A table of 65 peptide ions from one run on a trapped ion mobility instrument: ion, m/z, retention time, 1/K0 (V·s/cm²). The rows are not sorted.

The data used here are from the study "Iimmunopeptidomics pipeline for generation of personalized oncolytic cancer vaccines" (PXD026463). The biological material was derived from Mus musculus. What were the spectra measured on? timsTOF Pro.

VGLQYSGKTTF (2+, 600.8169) RT 17.4 min; 1/K0 = 0.932
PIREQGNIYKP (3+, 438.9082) RT 13.6 min; 1/K0 = 0.812
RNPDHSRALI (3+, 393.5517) RT 3.9 min; 1/K0 = 0.741
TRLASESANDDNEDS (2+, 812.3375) RT 9.7 min; 1/K0 = 1.033
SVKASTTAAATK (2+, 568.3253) RT 9.5 min; 1/K0 = 0.921
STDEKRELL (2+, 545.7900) RT 10.4 min; 1/K0 = 0.915
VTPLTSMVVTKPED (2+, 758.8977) RT 20.6 min; 1/K0 = 1.062
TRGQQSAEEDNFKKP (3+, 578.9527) RT 3.7 min; 1/K0 = 0.869
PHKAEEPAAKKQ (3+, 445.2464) RT 9.0 min; 1/K0 = 0.788
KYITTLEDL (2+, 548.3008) RT 21.0 min; 1/K0 = 0.880
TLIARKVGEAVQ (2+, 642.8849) RT 12.5 min; 1/K0 = 1.008
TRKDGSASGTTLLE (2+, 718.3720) RT 11.3 min; 1/K0 = 1.029
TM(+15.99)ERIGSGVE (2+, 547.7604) RT 10.2 min; 1/K0 = 0.867
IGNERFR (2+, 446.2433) RT 3.7 min; 1/K0 = 0.829
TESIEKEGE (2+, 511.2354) RT 7.9 min; 1/K0 = 0.850
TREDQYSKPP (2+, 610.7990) RT 8.8 min; 1/K0 = 0.929
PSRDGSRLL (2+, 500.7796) RT 10.3 min; 1/K0 = 0.874
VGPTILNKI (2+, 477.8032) RT 20.1 min; 1/K0 = 0.837
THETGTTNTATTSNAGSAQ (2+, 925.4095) RT 3.6 min; 1/K0 = 1.142
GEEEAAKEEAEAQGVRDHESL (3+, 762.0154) RT 13.9 min; 1/K0 = 1.044
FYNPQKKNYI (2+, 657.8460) RT 12.9 min; 1/K0 = 0.988
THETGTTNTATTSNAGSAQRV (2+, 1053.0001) RT 9.3 min; 1/K0 = 1.219
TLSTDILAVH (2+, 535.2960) RT 21.1 min; 1/K0 = 0.895
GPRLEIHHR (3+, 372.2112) RT 10.5 min; 1/K0 = 0.731
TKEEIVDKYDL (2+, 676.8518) RT 15.7 min; 1/K0 = 1.010
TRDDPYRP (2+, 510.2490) RT 4.1 min; 1/K0 = 0.857
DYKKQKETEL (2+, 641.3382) RT 3.5 min; 1/K0 = 0.966
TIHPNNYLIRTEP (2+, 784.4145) RT 16.1 min; 1/K0 = 1.055
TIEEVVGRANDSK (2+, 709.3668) RT 12.4 min; 1/K0 = 1.036
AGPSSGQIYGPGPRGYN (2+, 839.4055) RT 14.4 min; 1/K0 = 1.082
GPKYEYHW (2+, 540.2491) RT 13.8 min; 1/K0 = 0.895
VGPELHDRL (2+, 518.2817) RT 13.1 min; 1/K0 = 0.872
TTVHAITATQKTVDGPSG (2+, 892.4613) RT 12.2 min; 1/K0 = 1.153
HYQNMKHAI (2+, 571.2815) RT 1.4 min; 1/K0 = 0.907
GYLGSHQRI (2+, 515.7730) RT 10.1 min; 1/K0 = 0.915
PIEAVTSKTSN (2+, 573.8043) RT 15.2 min; 1/K0 = 0.926
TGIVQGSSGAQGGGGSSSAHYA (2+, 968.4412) RT 11.9 min; 1/K0 = 1.151
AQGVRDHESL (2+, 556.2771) RT 8.7 min; 1/K0 = 0.902
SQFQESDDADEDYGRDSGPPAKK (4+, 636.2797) RT 11.3 min; 1/K0 = 0.878
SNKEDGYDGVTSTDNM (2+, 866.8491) RT 14.5 min; 1/K0 = 1.082
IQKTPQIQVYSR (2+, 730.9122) RT 13.2 min; 1/K0 = 1.045
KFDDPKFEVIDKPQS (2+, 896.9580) RT 16.3 min; 1/K0 = 1.142
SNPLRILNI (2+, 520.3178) RT 24.6 min; 1/K0 = 0.858
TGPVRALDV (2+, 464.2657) RT 15.7 min; 1/K0 = 0.811
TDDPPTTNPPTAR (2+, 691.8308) RT 10.9 min; 1/K0 = 0.986
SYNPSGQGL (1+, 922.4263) RT 14.6 min; 1/K0 = 0.925
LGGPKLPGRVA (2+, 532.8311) RT 15.5 min; 1/K0 = 0.928
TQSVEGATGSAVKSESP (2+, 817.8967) RT 12.4 min; 1/K0 = 1.084
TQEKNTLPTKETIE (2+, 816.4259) RT 11.9 min; 1/K0 = 1.099
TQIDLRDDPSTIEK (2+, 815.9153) RT 15.5 min; 1/K0 = 1.116
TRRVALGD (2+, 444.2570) RT 1.0 min; 1/K0 = 0.823
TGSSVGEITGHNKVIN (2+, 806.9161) RT 13.1 min; 1/K0 = 1.115
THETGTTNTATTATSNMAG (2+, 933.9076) RT 11.1 min; 1/K0 = 1.159
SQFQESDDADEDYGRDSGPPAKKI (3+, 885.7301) RT 13.3 min; 1/K0 = 1.035
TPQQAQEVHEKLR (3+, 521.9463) RT 9.4 min; 1/K0 = 0.856
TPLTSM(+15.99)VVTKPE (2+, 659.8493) RT 14.9 min; 1/K0 = 0.980
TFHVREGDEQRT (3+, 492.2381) RT 3.8 min; 1/K0 = 0.798
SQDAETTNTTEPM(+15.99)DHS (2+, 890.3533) RT 9.6 min; 1/K0 = 1.090
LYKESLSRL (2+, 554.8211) RT 13.6 min; 1/K0 = 0.943
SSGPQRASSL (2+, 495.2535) RT 7.9 min; 1/K0 = 0.834
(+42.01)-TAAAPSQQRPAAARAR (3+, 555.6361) RT 9.5 min; 1/K0 = 0.864
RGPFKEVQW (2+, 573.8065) RT 16.8 min; 1/K0 = 0.926
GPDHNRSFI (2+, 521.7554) RT 12.7 min; 1/K0 = 0.878
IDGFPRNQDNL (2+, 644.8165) RT 17.2 min; 1/K0 = 0.957
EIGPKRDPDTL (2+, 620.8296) RT 11.9 min; 1/K0 = 0.926